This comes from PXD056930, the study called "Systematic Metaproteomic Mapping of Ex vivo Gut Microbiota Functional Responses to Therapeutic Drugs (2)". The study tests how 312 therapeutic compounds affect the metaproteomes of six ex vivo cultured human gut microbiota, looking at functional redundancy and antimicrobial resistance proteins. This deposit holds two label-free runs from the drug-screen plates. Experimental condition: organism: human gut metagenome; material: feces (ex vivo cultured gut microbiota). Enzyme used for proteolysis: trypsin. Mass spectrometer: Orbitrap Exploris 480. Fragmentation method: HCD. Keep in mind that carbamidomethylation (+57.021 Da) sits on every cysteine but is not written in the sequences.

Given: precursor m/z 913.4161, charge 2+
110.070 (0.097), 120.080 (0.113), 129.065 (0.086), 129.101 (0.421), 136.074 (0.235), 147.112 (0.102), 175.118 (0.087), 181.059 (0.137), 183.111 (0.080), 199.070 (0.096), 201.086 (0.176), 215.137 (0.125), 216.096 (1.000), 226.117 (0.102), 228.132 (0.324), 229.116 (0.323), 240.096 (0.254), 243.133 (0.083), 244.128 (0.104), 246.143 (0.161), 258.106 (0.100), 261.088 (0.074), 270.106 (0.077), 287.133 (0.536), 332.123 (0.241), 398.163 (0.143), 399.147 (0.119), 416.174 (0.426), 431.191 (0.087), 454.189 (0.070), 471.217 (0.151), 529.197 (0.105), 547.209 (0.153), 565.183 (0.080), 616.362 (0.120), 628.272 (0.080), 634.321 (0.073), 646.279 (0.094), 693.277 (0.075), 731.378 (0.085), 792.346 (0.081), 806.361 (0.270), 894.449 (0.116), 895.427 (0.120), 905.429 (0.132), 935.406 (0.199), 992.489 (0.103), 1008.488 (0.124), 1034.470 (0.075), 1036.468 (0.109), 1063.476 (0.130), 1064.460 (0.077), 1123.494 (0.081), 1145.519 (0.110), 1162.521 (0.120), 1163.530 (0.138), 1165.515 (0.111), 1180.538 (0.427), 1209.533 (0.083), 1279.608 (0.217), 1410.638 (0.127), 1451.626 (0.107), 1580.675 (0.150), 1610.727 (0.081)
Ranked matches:
1. SQAEMVGDNYDKIEQV, 0.99
PTMs: none
Formula: C76H120N20O30S
Calculated mass: 1824.8200 Da
Precursor mass error: -1.3 ppm
Bonds covered: 10 of 15
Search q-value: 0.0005
Order not shown by the fragments: S1-Q2, G7-D8, Y10-D11, K12-I13, Q15-V16
Annotated peaks: 216.096 -> b2+; 287.133 -> b3+; 1180.538 -> y10+; 416.174 -> b4+; 228.132 -> y2-H2O+; 229.116 -> y2-NH3+; 240.096 -> int(EQ-H2O); 332.123 -> int(AEM); 136.074 -> immonium Y; 1279.608 -> y11+; 201.086 -> int(AE); 246.143 -> y2+; 547.209 -> b5+; 1580.675 -> b14+; 398.163 -> b4-H2O+; 1163.530 -> y10-H2O+ isotope; 1410.638 -> y12+; 215.137 -> int(IE-CO); 1008.488 -> y8+; 1162.521 -> y10-H2O+; 616.362 -> y5+; 399.147 -> b4-NH3+; 894.449 -> y7+; 1451.626 -> b13+; 529.197 -> b5-H2O+; 244.128 -> int(DK); 258.106 -> int(EQ); 199.070 -> b2-NH3+; 646.279 -> b6+; 431.191 -> int(AEMV); 243.133 -> int(IE); 1610.727 -> y14+; 628.272 -> b6-H2O+; 270.106 -> b3-NH3+; 261.088 -> int(EM)